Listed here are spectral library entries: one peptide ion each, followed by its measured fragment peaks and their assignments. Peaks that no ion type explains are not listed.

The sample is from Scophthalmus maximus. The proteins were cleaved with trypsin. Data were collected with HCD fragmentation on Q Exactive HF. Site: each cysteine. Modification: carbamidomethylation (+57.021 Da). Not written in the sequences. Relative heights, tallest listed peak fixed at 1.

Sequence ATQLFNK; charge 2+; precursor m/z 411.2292
pk 120.081 1.000 immonium F
pk 129.102 0.327 y1-H2O
pk 130.087 0.128 y1-NH3
pk 145.097 0.415 a2
pk 147.113 0.249 y1
pk 155.082 0.128 b2-H2O
pk 173.092 0.223 b2
pk 244.130 0.086 y2-NH3
pk 261.156 0.271 y2
pk 283.139 0.106 b3-H2O
pk 367.199 0.062 y6-NH3^2
pk 375.712 0.060 y6^2
pk 391.199 0.062 y3-NH3
pk 408.224 0.272 y3
pk 521.309 0.387 y4
pk 632.341 0.307 y5-NH3
pk 649.367 0.280 y5
pk 750.419 0.109 y6
How sure: almost certain, 99%

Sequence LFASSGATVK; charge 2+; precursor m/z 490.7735
pk 120.081 0.544 immonium F
pk 129.102 0.195 y1-H2O
pk 130.086 0.048 y1-NH3
pk 145.061 0.020 internal SG
pk 147.113 0.124 y1
pk 159.076 0.022 internal AS
pk 173.092 0.021 internal AT
pk 173.128 0.049 internal TV-CO
pk 183.113 0.023 internal TV-H2O
pk 191.118 0.046 internal FA-CO
pk 201.123 0.071 internal TV
pk 216.098 0.017 internal SGA
pk 219.111 0.044 internal FA
pk 233.165 0.675 a2
pk 246.182 0.064 y2
pk 261.159 0.277 b2
pk 332.198 0.034 b3
pk 347.228 0.056 y3
pk 418.267 0.023 y4
pk 425.224 0.024 y9-H2O^2
pk 475.286 0.033 y5
pk 562.320 0.086 y6
pk 649.352 0.306 y7
pk 702.373 0.079 y8-H2O
pk 720.388 1.000 y8
pk 867.456 0.232 y9
How sure: almost certain, 99%

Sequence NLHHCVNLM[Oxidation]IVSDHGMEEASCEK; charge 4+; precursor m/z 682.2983
pk 110.071 0.250 immonium H
pk 129.102 0.243 y1-H2O
pk 130.086 0.133 y1-NH3
pk 147.112 0.258 y1
pk 200.140 0.327 a2
pk 228.133 0.114 b2
pk 261.125 0.113 internal LM[Oxidation]
pk 331.643 0.151 b5^2
pk 381.177 0.215 b6^2
pk 429.688 0.118 b7-NH3^2
pk 438.200 1.000 b7^2
pk 486.232 0.104 b8-NH3^2
pk 494.742 0.651 b8^2
pk 523.211 0.132 y4
pk 559.749 0.173 b9-NH3^2
pk 568.260 0.504 b9^2
pk 589.231 0.135 y10^2
pk 594.254 0.125 y5
pk 617.936 0.121 y16^3
pk 624.798 0.121 b10^2
pk 662.284 0.314 b5
pk 666.298 0.198 p-CH4SO^4
pk 666.552 0.279 p-CH4SO^4 13C
pk 690.261 0.271 y12^2
pk 723.297 0.162 y6
pk 730.788 0.127 y13-H2O^2
pk 739.799 0.741 y13^2
pk 761.342 0.160 b6
pk 787.324 0.154 y14-H2O^2
pk 796.339 0.979 y14^2
pk 833.695 0.161 y21^3
pk 852.334 0.176 y7
pk 869.862 0.622 y15^2
pk 875.391 0.483 b7
pk 983.383 0.139 y8
pk 988.470 0.109 b8
pk 1040.407 0.434 y9
pk 1379.514 0.167 y12
How sure: almost certain, 99%